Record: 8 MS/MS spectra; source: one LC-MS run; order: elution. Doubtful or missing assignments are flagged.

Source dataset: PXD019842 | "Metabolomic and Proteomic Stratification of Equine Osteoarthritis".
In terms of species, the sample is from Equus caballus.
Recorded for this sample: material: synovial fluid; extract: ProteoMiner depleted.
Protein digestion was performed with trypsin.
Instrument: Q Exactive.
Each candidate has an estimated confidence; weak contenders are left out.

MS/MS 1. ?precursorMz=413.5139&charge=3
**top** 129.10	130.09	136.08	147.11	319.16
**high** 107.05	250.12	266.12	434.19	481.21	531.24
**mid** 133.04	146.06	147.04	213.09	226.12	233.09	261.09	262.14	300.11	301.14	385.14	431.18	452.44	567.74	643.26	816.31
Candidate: NYC[Carbamidomethyl]RNPDGDK
Match probability: 99%
Other candidates: n/a
Elemental formula: C49H75N17O19S; Share of listed intensity explained: 78%; From protein: Plasminogen (PLG, A0A9L0SQ87); Taxon: Equus caballus; Peptide ends: one end was not made by the enzyme
Fragment matches: y1 147.11; y2 262.14; y3 319.16; y4 434.19; y5 531.24; y5++ 266.12; y8++ 481.21; y1-H2O 129.10; y1-NH3 130.09; b2-NH3 261.09; a2 250.12; internal-PD 213.09; internal-PDGD 385.14; internal-C[Carbamidomethyl]RN 431.18; C(cam) immonium 133.04; Y immonium 136.08

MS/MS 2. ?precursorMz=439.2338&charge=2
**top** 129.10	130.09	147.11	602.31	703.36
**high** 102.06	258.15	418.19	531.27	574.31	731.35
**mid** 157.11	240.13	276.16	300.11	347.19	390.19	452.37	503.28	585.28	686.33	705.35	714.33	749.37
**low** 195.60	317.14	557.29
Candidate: RC[Carbamidomethyl]TLAEK
Match probability: 98%
Other candidates: n/a
Elemental formula: C35H64N12O12S; Share of listed intensity explained: 91%; From protein: Cofilin 1 (CFL1, F7DXG8); Taxon: Equus caballus; Peptide ends: one end was not made by the enzyme
Fragment matches: y1 147.11; y2 276.16; y3 347.19; b2 317.14; b3 418.19; b4 531.27; b5 602.31; b6 731.35; y1-H2O 129.10; y1-NH3 130.09; y2-H2O 258.15; b2-NH3 300.11; b5-NH3 585.28; b6-NH3 714.33; a3 390.19; a4 503.28; a5 574.31; a6 703.36; E immonium 102.06

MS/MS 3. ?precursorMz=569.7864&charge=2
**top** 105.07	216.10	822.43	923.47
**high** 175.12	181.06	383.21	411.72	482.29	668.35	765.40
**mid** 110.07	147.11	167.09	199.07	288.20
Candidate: SQTGPGEH[Carbamidomethyl]LR
Match probability: 75%
Other candidates: n/a
Fragment matches: y1 175.12; y2 288.20; y3 482.29; y5 668.35; y6 765.40; y6++ 383.21; y7 822.43; y7++ 411.72; y8 923.47; b2 216.10; b2-NH3 199.07; H immonium 110.07

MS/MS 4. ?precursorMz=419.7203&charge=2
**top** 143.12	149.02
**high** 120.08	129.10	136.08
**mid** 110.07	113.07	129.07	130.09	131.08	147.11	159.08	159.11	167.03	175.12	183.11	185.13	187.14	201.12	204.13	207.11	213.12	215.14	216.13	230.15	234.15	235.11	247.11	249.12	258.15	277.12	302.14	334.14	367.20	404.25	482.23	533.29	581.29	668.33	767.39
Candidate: ASFEGISK
Match probability: 99%
Other candidates: n/a
Elemental formula: C37H59N9O13; Share of listed intensity explained: 36%; From protein: Xaa-Pro dipeptidase (PEPD, A0A9L0RR29); Taxon: Equus caballus; Peptide ends: one end was not made by the enzyme
Fragment matches: y1 147.11; y2 234.15; y4 404.25; y5 533.29; y7 767.39; b2 159.08; y1-H2O 129.10; y1-NH3 130.09; y2-H2O 216.13; y5-H2O++ 258.15; a2 131.08; internal-FEG 334.14; F immonium 120.08

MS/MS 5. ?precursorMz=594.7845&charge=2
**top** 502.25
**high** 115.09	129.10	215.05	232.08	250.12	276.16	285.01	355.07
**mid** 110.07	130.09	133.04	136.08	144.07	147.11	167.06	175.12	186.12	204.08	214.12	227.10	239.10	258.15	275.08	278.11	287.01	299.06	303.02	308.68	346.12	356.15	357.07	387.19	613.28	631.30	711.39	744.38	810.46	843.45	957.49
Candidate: AC[Carbamidomethyl]NVLEPEEK
Match probability: 99%
Other candidates: n/a
Elemental formula: C49H81N13O19S; Share of listed intensity explained: 58%; From protein: IQ motif containing GTPase activating protein 2 (IQGAP2, F6V6L8); Taxon: Equus caballus; Peptide ends: one end was not made by the enzyme
Fragment matches: y1 147.11; y2 276.16; y4 502.25; y5 631.30; y6 744.38; y7 843.45; y8 957.49; b2 232.08; b3 346.12; y1-H2O 129.10; y1-NH3 130.09; y2-H2O 258.15; y3-H2O 387.19; y5-H2O 613.28; a2 204.08; internal-NV-CO 186.12; internal-NV 214.12; internal-EP 227.10; internal-C[Carbamidomethyl]N 275.08; internal-EPE 356.15; C(cam) immonium 133.04

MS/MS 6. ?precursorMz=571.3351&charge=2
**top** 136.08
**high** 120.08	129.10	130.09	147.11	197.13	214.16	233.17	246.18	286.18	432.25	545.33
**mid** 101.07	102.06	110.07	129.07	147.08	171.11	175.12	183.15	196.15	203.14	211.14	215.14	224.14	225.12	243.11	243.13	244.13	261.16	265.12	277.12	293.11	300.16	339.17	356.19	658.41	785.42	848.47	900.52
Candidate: QLNQLLGEVK
Match probability: 99%
Other candidates: n/a
Elemental formula: C50H88N14O16; Share of listed intensity explained: 41%; From protein: Thrombospondin-4 (THBS4, F7E0P3); Taxon: Equus caballus; Peptide ends: one end was not made by the enzyme
Fragment matches: y1 147.11; y2 246.18; y4 432.25; y5 545.33; y6 658.41; y8 900.52; b3 356.19; y1-H2O 129.10; y1-NH3 130.09; b2-H2O 224.14; b2-NH3 225.12; b3-NH3 339.17; a1 101.07; a2 214.16; internal-LGE 300.16; E immonium 102.06

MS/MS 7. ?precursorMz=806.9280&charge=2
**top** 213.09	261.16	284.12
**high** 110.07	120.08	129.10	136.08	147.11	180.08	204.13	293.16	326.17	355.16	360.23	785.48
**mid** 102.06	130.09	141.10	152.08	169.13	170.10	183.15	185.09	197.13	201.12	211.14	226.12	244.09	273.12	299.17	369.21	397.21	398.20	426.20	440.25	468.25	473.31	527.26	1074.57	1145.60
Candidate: none found

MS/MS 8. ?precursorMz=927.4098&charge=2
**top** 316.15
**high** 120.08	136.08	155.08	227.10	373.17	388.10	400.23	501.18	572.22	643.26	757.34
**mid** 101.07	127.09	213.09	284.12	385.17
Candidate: SDLFQDDLYPDTAGPEA
Match probability: 60%
Other candidates: n/a
Fragment matches: y4 373.17; y8 757.34; b3 316.15; internal-GP-CO 127.09; internal-GP 155.08; internal-PD 213.09; internal-PE 227.10; internal-GPE 284.12; internal-PDTA 385.17; Q immonium 101.07; F immonium 120.08; Y immonium 136.08